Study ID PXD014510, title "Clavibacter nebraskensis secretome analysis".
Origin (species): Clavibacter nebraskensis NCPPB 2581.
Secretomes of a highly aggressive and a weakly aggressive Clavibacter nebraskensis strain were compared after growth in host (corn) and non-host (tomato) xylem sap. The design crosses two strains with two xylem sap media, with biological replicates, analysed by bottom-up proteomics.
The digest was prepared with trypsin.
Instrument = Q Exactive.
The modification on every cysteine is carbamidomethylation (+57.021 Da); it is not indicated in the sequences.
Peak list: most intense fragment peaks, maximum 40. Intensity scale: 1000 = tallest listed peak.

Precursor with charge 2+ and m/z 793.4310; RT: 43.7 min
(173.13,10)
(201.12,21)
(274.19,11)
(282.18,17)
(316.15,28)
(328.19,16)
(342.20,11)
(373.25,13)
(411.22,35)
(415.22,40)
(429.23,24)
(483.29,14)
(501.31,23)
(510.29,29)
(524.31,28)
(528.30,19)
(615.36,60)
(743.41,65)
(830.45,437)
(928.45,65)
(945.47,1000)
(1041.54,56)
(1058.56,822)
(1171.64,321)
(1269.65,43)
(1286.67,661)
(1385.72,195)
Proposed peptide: VTVDLLDSQNQVVR 0.99
Mods: none | Molecular formula: C67H116N20O24 | Theoretical neutral mass: 1584.8471 Da | Precursor mass error: +0.2 ppm | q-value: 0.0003 | Protein match: Hypothetical secreted protein (CMN_01218, A0AAI8ZHN6) | Residues: 267-280 | Species: Clavibacter nebraskensis | Observed mass: 1584.847 Da | Order not shown by the fragments: V1-T2, V13-R14
Interpreted peaks: 945.47 = y8 | 1058.56 = y9 | 1286.67 = y11 | 830.45 = y7 | 1171.64 = y10 | 1385.72 = y12 | 743.41 = y6 | 928.45 = y8-17 | 615.36 = y5 | 1041.54 = y9-17 | 1269.65 = y11-17 | 415.22 = b4 | 510.29 = b5-18 | 316.15 = int TVD | 429.23 = int TVDL | 501.31 = y4 | 201.12 = b2 | 528.30 = b5 | 282.18 = b3-18 | 328.19 = int VDL | 373.25 = y3 | 342.20 = int DLL | 274.19 = y2 | 173.13 = a2